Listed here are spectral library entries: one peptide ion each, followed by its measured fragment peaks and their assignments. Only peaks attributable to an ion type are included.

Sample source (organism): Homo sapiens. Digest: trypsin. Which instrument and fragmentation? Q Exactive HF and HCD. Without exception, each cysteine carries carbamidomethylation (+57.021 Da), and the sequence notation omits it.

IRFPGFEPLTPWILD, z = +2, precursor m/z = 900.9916
1554.850: 139 = b13+ | 1527.858: 148 = a13+ M+1 | 1526.846: 141 = a13+ | 1441.770: 379 = b12+ | 1414.769: 178 = a12+ M+1 |
1413.774: 173 = a12+ | 1158.631: 999 = b10+ | 1140.621: 509 = b10-H2O+ | 1130.632: 369 = a10+ | 1057.586: 301 = b9+ |
1029.587: 131 = a9+ | 847.447: 569 = b7+ | 778.432: 104 = b13++ M+1 | 777.924: 85 = b13++ | 721.891: 148 = b12++ M+1 |
721.385: 115 = b12++ | 643.345: 262 = y5+ | 628.346: 149 = b11++ | 619.339: 111 = b11-H2O++ | 579.820: 127 = b10++ |
570.817: 100 = b10-H2O++ | 510.310: 130 = internal PWIL | 397.224: 489 = internal PWI | 312.192: 137 = internal PLT | 294.182: 103 = internal PLT-H2O |
284.140: 922 = internal PW | 256.145: 350 = internal PW-CO | 253.166: 84 = b2-NH3+ | 247.129: 200 = y2+ | 227.176: 127 = internal IL |
211.144: 98 = internal PL | 199.180: 130 = internal IL-CO | 183.149: 82 = internal PL-CO | 159.091: 95 = immonium W
Estimated probability: 0.99